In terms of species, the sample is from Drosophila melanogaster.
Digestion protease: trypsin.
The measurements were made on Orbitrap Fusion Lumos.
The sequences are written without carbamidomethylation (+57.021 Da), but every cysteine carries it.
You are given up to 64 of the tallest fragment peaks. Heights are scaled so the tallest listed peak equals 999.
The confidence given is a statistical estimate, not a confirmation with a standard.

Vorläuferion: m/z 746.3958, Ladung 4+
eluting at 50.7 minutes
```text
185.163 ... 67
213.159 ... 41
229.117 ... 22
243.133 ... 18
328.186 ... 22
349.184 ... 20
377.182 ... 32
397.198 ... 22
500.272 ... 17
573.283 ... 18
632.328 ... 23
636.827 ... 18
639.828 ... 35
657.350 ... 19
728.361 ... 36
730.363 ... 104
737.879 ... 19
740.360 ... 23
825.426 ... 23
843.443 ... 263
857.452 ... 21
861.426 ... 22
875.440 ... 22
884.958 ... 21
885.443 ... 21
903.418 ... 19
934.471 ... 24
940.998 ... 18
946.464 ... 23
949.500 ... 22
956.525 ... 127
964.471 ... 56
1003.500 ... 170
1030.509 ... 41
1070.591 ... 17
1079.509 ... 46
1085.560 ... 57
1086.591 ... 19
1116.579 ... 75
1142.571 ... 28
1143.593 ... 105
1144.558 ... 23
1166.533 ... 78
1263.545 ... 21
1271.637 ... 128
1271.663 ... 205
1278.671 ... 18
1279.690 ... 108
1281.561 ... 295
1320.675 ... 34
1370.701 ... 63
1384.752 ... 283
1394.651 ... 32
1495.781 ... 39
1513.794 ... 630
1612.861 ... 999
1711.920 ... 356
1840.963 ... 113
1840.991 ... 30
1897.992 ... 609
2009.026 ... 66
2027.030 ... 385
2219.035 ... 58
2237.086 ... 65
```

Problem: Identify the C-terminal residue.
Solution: The residue is lysine (K).

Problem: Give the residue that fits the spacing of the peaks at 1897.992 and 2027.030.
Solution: A gap of 129.038 fits glutamate (E), residue mass 129.043.

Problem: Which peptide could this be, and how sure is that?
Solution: IKEETEIIEGEVVEIQIERPASGTGQK
Confidence: 98%

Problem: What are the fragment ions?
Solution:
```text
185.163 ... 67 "n/a"
213.159 ... 41 "n/a"
229.117 ... 22 "int EV"
243.133 ... 18 "int EI"
328.186 ... 22 "int EVV"
349.184 ... 20 "n/a"
377.182 ... 32 "n/a"
397.198 ... 22 "n/a"
500.272 ... 17 "b4"
573.283 ... 18 "n/a"
632.328 ... 23 "n/a"
636.827 ... 18 "n/a"
639.828 ... 35 "n/a"
657.350 ... 19 "n/a"
728.361 ... 36 "y8-NH3"
730.363 ... 104 "b6"
737.879 ... 19 "n/a"
740.360 ... 23 "n/a"
825.426 ... 23 "b7-H2O"
843.443 ... 263 "b7"
857.452 ... 21 "n/a"
861.426 ... 22 "n/a"
875.440 ... 22 "n/a"
884.958 ... 21 "n/a"
885.443 ... 21 "n/a"
903.418 ... 19 "n/a"
934.471 ... 24 "n/a"
940.998 ... 18 "y18-NH3^2"
946.464 ... 23 "n/a"
949.500 ... 22 "y18^2"
956.525 ... 127 "b8"
964.471 ... 56 "n/a"
1003.500 ... 170 "n/a"
1030.509 ... 41 "y10"
1070.591 ... 17 "n/a"
1079.509 ... 46 "n/a"
1085.560 ... 57 "b9"
1086.591 ... 19 "n/a"
1116.579 ... 75 "n/a"
1142.571 ... 28 "n/a"
1143.593 ... 105 "y11"
1144.558 ... 23 "n/a"
1166.533 ... 78 "n/a"
1263.545 ... 21 "n/a"
1271.637 ... 128 "b11"
1271.663 ... 205 "y12"
1278.671 ... 18 "n/a"
1279.690 ... 108 "n/a"
1281.561 ... 295 "n/a"
1320.675 ... 34 "n/a"
1370.701 ... 63 "b12"
1384.752 ... 283 "y13"
1394.651 ... 32 "n/a"
1495.781 ... 39 "y14-H2O"
1513.794 ... 630 "y14"
1612.861 ... 999 "y15"
1711.920 ... 356 "b15"
1840.963 ... 113 "y17"
1840.991 ... 30 "n/a"
1897.992 ... 609 "y18"
2009.026 ... 66 "y19-H2O"
2027.030 ... 385 "y19"
2219.035 ... 58 "n/a"
2237.086 ... 65 "n/a"
```
Probable second peptide in the scan: TAGFIGADQLGDSLK [z=2] - 377.182 b4; 875.440 y8; 1003.500 y10; 1116.579 y11; 1320.675 y13